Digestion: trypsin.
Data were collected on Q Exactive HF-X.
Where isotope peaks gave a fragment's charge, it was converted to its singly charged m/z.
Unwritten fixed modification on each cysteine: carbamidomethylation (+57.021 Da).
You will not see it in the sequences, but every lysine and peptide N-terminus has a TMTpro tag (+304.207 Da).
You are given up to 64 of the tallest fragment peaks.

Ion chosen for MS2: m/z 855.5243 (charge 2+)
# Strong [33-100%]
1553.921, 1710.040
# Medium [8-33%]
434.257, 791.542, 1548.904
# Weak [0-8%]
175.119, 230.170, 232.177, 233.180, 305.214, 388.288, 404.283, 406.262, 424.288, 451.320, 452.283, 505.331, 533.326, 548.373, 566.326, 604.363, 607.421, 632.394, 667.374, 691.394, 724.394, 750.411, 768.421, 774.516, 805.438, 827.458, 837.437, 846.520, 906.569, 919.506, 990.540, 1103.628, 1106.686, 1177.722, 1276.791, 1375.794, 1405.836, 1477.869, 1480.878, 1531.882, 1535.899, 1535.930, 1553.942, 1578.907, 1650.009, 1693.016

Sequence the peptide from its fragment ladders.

The neutral mass of the precursor (m/z 855.5243, 2+) is 1709.034 Da.

y ladder as read from the C-terminus, with water plus a proton (19.018) as the base:
y1 175.119: +156.101 = R
y2 607.421: +432.302 = K(+304.21)
y4 791.542: +184.121 = a gap that may be A + L/I (this step gives no order)
y5 906.569: +115.027 = D
y7 1106.686: +200.117 = a gap that may be L/I + S, or T + V (this step gives no order)
y8 1177.722: +71.036 = A
y9 1276.791: +99.069 = V
Last y ion to MH+: 433.25 = E with the terminal +304.21

Reading from the N-terminal end, the b series starts at a proton (1.007):
b1 434.257: +433.250 = E with the terminal +304.21
b2 533.326: +99.069 = V
b3 604.363: +71.037 = A
b4 691.394: +87.031 = S
b6 919.506: +228.112 = a gap that may be D + L/I, or E + V, or M + P (this step gives no order)
b7 990.540: +71.034 = A
b8 1103.628: +113.088 = L/I
b9 1535.930: +432.302 = K(+304.21)
Remainder from the last b ion to MH+ minus water: 156.10 = R

Joining the ladders at b 691.394 and y 906.569: 113.09 = L/I

Peptide: EVASIDAIKR | calculated mass: 1709.033 Da. The mass differences alone cannot distinguish L from I.

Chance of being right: 99%
Marked peaks:
* 175.12 = y1
* 305.21 = intact tag
* 406.26 = a1
* 434.26 = b1
* 505.33 = a2
* 533.33 = b2
* 604.36 = b3
* 607.42 = y2
* 691.39 = b4
* 774.52 = y4-NH3
* 791.54 = y4
* 846.52 = precursor-H2O++
* 906.57 = y5
* 919.51 = b6
* 990.54 = b7
* 1103.63 = b8
* 1106.69 = y7
* 1177.72 = y8
* 1276.79 = y9
* 1535.93 = b9
* 1710.04 = precursor